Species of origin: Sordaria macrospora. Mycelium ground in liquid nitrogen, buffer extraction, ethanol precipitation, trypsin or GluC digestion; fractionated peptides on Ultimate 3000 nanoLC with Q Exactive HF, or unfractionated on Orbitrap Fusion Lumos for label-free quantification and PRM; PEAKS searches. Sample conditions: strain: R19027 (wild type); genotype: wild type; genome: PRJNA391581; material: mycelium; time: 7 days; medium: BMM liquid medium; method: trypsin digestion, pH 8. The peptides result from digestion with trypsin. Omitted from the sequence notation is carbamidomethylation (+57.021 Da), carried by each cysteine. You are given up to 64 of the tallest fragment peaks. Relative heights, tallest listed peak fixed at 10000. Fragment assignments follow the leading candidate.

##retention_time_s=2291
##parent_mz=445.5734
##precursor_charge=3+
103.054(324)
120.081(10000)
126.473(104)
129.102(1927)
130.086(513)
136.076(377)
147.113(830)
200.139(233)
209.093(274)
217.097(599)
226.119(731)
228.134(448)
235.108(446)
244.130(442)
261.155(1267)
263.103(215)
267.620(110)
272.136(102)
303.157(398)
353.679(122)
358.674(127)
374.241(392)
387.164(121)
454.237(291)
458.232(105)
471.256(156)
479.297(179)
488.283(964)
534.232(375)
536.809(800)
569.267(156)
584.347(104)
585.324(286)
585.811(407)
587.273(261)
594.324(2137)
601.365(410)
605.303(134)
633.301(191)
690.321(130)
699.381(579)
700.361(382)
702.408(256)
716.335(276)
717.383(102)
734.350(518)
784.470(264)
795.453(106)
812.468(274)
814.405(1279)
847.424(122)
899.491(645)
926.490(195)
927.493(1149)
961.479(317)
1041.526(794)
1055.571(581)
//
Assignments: y1+ +K (147.113) | y2+ +N (261.155) | y3+ +L (374.241) | y4+ +N (488.283) | y5+ +L (601.365) | y8++ +RVT (479.297) | y9++ +D (536.809) | y10++ +D (594.324) | b2+ +FD (263.103) | b4+ +DR (534.232) | b4++ (267.620) | b5+ +V (633.301) | b6+ +T (734.350) | b8+ +LN (961.479) | y1-H2O+ (129.102) | y1-NH3+ (130.086) | y2-NH3+ (244.130) | y4-NH3+ (471.256) | y5-NH3+ (584.347) | y10-H2O++ (585.324) | y10-NH3++ (585.811) | b6-H2O+ (716.335) | b6-H2O++ (358.674) | a2+ (235.108) | a5+ (605.303) | internal LN-CO (200.139) | internal LN (228.134) | internal DR (272.136) | internal DDR (387.164) | imm. F (120.081)
Sequence: FDDRVTLNLNK
Assignment confidence: firm
Also possible: none
Mods: none; Molecular formula: C58H95N17O19; Calculated monoisotopic mass: 1333.6990 Da; Intensity explained: 70%; Observed mass: 1333.698 Da; Order not shown by the fragments: none